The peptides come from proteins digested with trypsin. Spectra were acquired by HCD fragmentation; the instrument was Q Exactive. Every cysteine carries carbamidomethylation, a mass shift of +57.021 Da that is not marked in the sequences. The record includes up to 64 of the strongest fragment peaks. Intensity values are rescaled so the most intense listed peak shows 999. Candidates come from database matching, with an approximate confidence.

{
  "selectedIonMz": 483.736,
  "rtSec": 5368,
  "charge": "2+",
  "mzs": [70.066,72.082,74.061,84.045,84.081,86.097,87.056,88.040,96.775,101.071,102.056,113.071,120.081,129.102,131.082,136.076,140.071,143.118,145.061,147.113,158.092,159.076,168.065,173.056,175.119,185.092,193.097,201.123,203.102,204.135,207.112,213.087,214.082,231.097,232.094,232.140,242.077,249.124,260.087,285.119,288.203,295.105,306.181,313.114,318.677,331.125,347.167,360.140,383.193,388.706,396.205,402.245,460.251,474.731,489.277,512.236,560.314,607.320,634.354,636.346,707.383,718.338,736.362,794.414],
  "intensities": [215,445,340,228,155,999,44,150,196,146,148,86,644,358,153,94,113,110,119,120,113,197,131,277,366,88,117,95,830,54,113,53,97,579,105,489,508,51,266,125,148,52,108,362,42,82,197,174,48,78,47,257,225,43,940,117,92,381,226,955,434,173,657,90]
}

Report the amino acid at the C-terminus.
R, arginine.

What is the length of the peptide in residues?
10 amino acid residues.

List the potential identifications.
* DGSAFSGGLR (0.99)

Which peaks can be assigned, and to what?
86.10 -> immonium L/I | 636.35 -> y6 | 489.28 -> y5 | 120.08 -> immonium F | 242.08 -> b3-H2O | 707.38 -> y7 | 175.12 -> y1 | 313.11 -> b4-H2O | 173.06 -> b2 | 260.09 -> b3 | 402.25 -> y4 | 159.08 -> int. SA | 131.08 -> int. SA-CO | 88.04 -> a1 | 288.20 -> y2 | 145.06 -> a2 | 158.09 -> y1-NH3 | 232.09 -> a3 | 794.41 -> y8 | 331.13 -> b4 | 388.71 -> y8-H2O(2+) | 474.73 -> parent-H2O(2+) | 318.68 -> y6(2+)

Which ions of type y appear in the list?
y1, y2, y4, y5, y6, y7 and y8.

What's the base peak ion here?
The signal at m/z 86.097 is annotated immonium L/I: the immonium ion of leucine or isoleucine.